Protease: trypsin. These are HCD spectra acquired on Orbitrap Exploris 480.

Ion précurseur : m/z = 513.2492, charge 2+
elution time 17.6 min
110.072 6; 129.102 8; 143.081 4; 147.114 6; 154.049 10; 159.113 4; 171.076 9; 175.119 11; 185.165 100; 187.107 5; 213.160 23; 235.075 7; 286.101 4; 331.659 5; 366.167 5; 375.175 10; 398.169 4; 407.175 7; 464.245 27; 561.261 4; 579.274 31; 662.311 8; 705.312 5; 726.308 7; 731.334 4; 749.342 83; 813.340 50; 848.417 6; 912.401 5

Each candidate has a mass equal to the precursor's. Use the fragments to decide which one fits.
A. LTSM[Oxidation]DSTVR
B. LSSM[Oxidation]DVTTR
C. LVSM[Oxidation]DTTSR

The peptide is LVSM[Oxidation]DTTSR (C). b and y ion matches: 2 for A, 2 for B and 8 for C.

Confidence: very high, 99%
Marked peaks:
y1 175.119
y4 464.245
y5 579.274
y6 726.308
y7 813.340
y7(2+) 407.175
y8 912.401
b2 213.160
y5-H2O 561.261
y6-CH4SO 662.311
y7-CH4SO 749.342
y7-CH4SO(2+) 375.175
y7-H2O(2+) 398.169
y8-CH4SO 848.417
a2 185.165
int. VS-CO 159.113
int. VS 187.107
int. SM[Oxidation] 235.075